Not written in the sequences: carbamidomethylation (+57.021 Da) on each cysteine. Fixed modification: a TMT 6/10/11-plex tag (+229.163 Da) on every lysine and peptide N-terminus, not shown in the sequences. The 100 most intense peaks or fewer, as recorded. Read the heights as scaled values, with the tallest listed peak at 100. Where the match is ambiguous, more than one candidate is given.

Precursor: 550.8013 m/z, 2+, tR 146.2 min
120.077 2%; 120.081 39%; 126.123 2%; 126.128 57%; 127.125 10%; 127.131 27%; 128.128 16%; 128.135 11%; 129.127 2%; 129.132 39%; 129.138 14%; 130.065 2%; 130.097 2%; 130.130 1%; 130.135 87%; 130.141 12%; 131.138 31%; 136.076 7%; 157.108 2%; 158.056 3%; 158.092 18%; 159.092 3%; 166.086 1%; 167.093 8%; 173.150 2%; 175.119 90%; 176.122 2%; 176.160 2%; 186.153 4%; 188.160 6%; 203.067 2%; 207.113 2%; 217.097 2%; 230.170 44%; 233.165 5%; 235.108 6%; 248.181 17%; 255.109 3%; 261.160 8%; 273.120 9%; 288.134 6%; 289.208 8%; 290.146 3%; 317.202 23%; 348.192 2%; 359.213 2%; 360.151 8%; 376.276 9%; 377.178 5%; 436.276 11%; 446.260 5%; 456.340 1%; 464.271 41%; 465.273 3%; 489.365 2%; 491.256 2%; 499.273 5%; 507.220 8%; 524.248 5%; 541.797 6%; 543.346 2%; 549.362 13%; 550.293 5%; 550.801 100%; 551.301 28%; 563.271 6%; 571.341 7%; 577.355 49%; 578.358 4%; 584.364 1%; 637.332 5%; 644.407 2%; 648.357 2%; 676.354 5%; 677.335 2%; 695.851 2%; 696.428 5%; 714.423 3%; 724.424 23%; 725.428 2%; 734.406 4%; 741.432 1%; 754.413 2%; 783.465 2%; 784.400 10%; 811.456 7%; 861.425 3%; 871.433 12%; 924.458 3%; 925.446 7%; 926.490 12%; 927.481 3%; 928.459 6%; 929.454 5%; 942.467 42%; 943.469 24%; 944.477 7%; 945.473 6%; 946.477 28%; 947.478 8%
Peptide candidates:
1. SFLFSDR [0.99]
Modifications: only the fixed ones; Molecular formula: C48[13C]4H78N11[15N]O14; Theoretical neutral mass: 1099.5865 Da; Error: +1.4 ppm; Backbone bonds with an ion: 6 of 6; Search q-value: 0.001; Order not fixed by the main ion series: none
Fragment assignments: 175.119: y1, 290.146: y2, 377.178: y3, 524.248: y4, 637.332: y5, 784.400: y6, 317.202: b1, 464.271: b2, 577.355: b3, 724.424: b4, 811.456: b5, 926.490: b6, 157.108: y1-H2O, 158.092: y1-NH3, 273.120: y2-NH3, 360.151: y3-NH3, 507.220: y4-NH3, 446.260: b2-H2O, 289.208: a1, 436.276: a2, 696.428: a4, 783.465: a5, 541.797: prec-H2O 2+, 550.801: prec 2+, 203.067: internal-SD, 207.113: internal-FS-CO, 217.097: internal-FS-H2O, 233.165: internal-FL-CO, 235.108: internal-FS, 261.160: internal-FL, 348.192: internal-LFS, 120.081: imm F, 230.170: cleaved tag, 126.123: reporter, 126.128: reporter, 127.125: reporter, 127.131: reporter, 128.128: reporter, 128.135: reporter, 129.127: reporter, 129.132: reporter, 129.138: reporter, 130.130: reporter, 130.135: reporter, 130.141: reporter, 131.138: reporter, 176.122: y1 isotope, 465.273: b2 isotope, 551.301: prec 2+ isotope, 578.358: b3 isotope, 725.428: b4 isotope

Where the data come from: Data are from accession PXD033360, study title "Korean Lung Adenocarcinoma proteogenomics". The sample analysed here came from Homo sapiens. Recorded for this sample: material: lung tissue; clinical group: never-smoker lung adenocarcinoma without EGFR or ALK alteration; extract: tryptic peptides, high-pH reversed-phase fraction, global proteome; fraction: 19. Proteins were proteolysed with trypsin. Note that the data were acquired on Q Exactive with HCD fragmentation.